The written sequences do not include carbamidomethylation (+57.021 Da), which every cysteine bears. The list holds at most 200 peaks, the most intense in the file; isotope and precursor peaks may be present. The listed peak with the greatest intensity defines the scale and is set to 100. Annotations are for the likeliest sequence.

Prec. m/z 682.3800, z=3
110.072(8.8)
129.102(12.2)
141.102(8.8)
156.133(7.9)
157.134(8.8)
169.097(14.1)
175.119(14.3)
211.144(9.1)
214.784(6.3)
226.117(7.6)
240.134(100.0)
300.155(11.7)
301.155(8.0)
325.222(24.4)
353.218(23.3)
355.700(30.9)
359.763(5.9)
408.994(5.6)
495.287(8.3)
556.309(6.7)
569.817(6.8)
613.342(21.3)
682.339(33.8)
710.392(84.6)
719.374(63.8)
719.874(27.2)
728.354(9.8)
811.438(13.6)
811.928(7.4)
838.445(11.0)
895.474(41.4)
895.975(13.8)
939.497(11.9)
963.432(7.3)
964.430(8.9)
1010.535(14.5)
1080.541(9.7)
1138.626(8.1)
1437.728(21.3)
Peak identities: 141.102 internal-PA-28 | 169.097 internal-PA | 175.119 y1 | 211.144 internal-IP | 226.117 internal-GAP | 240.134 internal-PAA | 325.222 a4 | 353.218 b4 | 355.700 y8(2+) | 495.287 b6 | 556.309 y6 | 569.817 y13(2+) | 613.342 y7 | 710.392 y8 | 719.374 y16(2+) | 719.874 y16(2+) M+1 | 811.438 y18(2+) | 838.445 y10 | 895.474 y20(2+) | 895.975 y20(2+) M+1 | 939.497 y11 | 1010.535 y12 | 1138.626 y13 | 1437.728 y16
Interpretation: AAIPAALPSDKATGAPGAGPGVR [99%]
Mods: none | Calculated mass: 2044.1065 Da | Precursor error: +5.7 ppm | Intensity explained: 79% | Backbone bonds with an ion: 13 of 22 | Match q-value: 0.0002 | Protein's organism: Homo sapiens

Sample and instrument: This sample is of Homo sapiens origin. Recorded for this sample: run type: fraction series; material: kidney cortex biopsy, pooled; fraction: gel slice 13. The sample was digested using trypsin. Spectra were acquired on Q Exactive HF.